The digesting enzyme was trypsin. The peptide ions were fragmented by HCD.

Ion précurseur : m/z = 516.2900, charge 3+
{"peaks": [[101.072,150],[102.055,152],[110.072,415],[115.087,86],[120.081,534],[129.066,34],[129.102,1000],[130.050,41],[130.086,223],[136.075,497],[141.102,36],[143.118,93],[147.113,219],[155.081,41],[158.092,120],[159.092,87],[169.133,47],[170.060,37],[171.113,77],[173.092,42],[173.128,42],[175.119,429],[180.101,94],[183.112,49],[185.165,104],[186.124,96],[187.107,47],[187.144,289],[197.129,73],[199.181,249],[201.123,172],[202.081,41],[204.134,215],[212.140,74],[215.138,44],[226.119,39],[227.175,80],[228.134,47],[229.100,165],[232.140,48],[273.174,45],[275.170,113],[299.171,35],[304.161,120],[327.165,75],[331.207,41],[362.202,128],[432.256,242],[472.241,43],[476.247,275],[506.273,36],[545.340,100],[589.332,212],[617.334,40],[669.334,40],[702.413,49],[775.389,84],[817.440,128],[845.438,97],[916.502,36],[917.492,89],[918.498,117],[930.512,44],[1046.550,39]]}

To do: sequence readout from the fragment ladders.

The 3+ precursor at m/z 516.2900 corresponds to a neutral mass of 1545.848 Da.

The y series goes from the C-terminus, and its starting value is water plus a proton (19.018):
y1 147.113: +128.095 = K
y2 204.134: +57.021 = G
y3 275.170: +71.036 = A
y4 362.202: +87.032 = S
y5 476.247: +114.045 = N
y6 589.332: +113.085 = L/I
y7 702.413: +113.081 = L/I
y8 817.440: +115.027 = D
y9 930.512: +113.072 = L/I
The whole peptide (MH+) lies 616.34 above the last y ion, matching an unresolved gap

b-ion ladder, read starting at the N-terminus, from a single proton (1.007):
b2 227.175: +226.168 = tentatively L/I + L/I
b? 617.334: +390.159 = an unresolved gap
b? 845.438: +228.104 = possibly D + L/I, or E + V, or M + P, or N + N (order not shown)

Sequence with mass gaps: <226.168><390.159>LDLLNSAGK. L stands for leucine or isoleucine, which have the same mass.

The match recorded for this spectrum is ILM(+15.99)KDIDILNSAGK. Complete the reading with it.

Gap 226.168 -> IL (226.168)
Gap 390.159 -> M(+15.99)KD (390.157)
Calculated mass 1545.844 Da; observed 1545.848 Da.

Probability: 99%
Ion assignments:
y1	147.11
y2	204.13
y3	275.17
y4	362.20
y5	476.25
y6	589.33
y7	702.41
y8	817.44
y9	930.51
b2	227.18
b5	617.33
b7	845.44
y1-H2O	129.10
y1-NH3	130.09
y2-H2O	186.12
y2-NH3	187.11
y4-NH3²⁺	173.09
a2	199.18
internal-KDID	472.24